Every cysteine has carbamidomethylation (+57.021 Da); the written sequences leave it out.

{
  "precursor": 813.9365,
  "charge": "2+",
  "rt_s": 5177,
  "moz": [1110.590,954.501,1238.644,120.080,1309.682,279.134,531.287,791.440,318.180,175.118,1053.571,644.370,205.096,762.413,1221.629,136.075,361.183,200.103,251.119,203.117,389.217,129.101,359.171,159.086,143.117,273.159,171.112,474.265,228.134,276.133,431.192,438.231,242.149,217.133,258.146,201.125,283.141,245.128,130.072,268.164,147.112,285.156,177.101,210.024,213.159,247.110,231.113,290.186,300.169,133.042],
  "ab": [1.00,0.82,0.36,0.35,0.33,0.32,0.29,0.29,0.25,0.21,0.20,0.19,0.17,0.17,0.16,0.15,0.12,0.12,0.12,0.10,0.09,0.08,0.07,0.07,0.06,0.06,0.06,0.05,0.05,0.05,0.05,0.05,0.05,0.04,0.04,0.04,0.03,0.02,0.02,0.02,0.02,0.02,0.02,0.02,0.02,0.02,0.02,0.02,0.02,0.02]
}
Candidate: FGIAQGVYFIGIGER
Assignment confidence: confident, 99%
Formula: C77H115N19O20 | Error: +1.1 ppm | Backbone bonds with an ion: 12 of 14 | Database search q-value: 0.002 | Protein match: Mitochondrial glutamate carrier 2 (Slc25a18, Q9DB41) | Location: 300-314 | Organism: Mus musculus | Precursor neutral mass: 1625.858 Da | Termini: one end was not made by the enzyme
Fragment matches:
120.08 → immonium F
136.08 → immonium Y
143.12 → internal-GI-CO
171.11 → internal-GI
175.12 → y_1
177.10 → a_2
200.10 → internal-AQ
205.10 → b_2
228.13 → internal-GIG
242.15 → internal-GIA
285.16 → internal-QGV
290.19 → a_3
300.17 → b_3-H2O
318.18 → b_3
361.18 → y_3
389.22 → b_4
474.27 → y_4
531.29 → y_5
644.37 → y_6
791.44 → y_7
954.50 → y_8
1053.57 → y_9
1110.59 → y_10
1221.63 → y_11-NH3
1238.64 → y_11
1309.68 → y_12

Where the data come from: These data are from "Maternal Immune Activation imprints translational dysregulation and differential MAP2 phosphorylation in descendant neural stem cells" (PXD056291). Material from Mus musculus was analysed. Experimental condition: material: neural stem cell line from fetal forebrain. The protease here was trypsin. The data come from Q Exactive.